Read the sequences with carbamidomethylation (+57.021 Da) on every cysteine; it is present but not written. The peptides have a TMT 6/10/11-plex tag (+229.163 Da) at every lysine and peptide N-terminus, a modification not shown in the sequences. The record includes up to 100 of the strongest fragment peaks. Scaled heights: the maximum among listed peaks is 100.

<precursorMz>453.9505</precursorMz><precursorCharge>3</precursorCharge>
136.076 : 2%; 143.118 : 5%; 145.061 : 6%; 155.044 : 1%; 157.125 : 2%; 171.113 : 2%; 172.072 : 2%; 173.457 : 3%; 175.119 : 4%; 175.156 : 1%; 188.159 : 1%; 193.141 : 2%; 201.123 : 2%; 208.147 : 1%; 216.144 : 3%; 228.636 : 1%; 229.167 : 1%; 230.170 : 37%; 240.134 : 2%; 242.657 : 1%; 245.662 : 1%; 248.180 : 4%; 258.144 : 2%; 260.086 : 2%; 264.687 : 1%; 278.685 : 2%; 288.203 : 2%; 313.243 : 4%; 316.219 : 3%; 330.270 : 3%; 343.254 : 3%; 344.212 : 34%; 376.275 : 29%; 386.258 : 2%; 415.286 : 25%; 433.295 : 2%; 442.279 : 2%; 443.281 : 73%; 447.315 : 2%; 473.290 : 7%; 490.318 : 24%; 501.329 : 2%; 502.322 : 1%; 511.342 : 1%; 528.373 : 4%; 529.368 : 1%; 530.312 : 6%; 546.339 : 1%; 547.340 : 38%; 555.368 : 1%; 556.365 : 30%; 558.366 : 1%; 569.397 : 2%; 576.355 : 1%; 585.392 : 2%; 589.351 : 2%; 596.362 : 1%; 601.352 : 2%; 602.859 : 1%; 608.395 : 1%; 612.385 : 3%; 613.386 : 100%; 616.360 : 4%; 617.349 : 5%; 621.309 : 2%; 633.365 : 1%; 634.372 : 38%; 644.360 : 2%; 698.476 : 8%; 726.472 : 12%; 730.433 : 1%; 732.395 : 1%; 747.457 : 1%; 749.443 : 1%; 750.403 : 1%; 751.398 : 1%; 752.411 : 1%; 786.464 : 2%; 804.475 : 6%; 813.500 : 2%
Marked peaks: y(1) 376.28 | y(2) 490.32 | y(2)++ 245.66 | y(3) 547.34 | y(4) 634.37 | y(5) 747.46 | y(6) 804.48 | b(1) 344.21 | b(2) 443.28 | b(3) 556.37 | b(4) 613.39 | b(5) 726.47 | b(6) 813.50 | y(2)-NH3 473.29 | y(3)-NH3 530.31 | y(4)-H2O 616.36 | y(4)-NH3 617.35 | y(5)-NH3 730.43 | y(6)-H2O 786.46 | b(4)-NH3 596.36 | a(1) 316.22 | a(2) 415.29 | a(3) 528.37 | a(4) 585.39 | a(5) 698.48 | int. IG-CO 143.12 | int. SG 145.06 | int. IG 171.11 | int. GN 172.07 | int. LS 201.12 | int. GLS-H2O 240.13 | int. GLS 258.14 | intact tag 230.17
Putative IDs:
* NVIGLSGNK 99%
Modifications: only the fixed ones | Formula: C54[13C]8H108N14[15N]2O17 | Monoisotopic mass: 1358.8287 Da | Precursor mass error: +0.7 ppm | Matched intensity: 86% | Observed mass: 1358.830 Da | Order not fixed by the main ion series: none

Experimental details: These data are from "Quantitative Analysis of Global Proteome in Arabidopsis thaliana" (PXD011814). Species sampled: Arabidopsis thaliana. Recorded for this sample: material: seedling. Digestion protease: trypsin. MS instrument: Q Exactive | fragmentation: HCD.